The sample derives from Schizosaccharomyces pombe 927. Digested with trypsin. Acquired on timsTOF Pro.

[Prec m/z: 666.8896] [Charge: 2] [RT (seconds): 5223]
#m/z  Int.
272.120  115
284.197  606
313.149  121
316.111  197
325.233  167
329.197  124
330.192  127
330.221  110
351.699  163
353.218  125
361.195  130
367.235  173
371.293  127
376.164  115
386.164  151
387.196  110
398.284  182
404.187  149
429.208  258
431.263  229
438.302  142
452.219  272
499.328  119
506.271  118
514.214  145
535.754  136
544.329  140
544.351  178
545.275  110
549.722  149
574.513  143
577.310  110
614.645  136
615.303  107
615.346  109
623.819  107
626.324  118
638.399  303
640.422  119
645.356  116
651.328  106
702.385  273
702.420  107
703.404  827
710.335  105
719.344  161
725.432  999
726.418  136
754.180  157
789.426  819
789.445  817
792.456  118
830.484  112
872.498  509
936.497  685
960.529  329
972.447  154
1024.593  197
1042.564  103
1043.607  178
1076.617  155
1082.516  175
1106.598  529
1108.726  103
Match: ILGIFSPVIAM[Oxidation]R, confident
Mods: oxidation on M11 | Formula: C62H105N15O15S | Matched intensity: 39% | Bonds covered: 6 of 11 | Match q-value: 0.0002 | From protein: Uncharacterized MFS-type transporter PB1E7.08c (SPAPB1E7.08c, Q9C101) | Residues: 507-518 | Taxon: Schizosaccharomyces pombe | Precursor neutral mass: 1331.765 Da | Stretches of unproven order: P7-V8, I9-R12
Peak labels:
284.197,b3+
351.699,y6++
376.164,y3-NH3+
431.263,LGIF internal
506.271,y4+
544.351,b5+
638.399,y6-CH4SO+
702.385,y6+
725.432,y7-CH4SO+
789.426,y7+
872.498,y8-CH4SO+
936.497,y8+
1106.598,y10+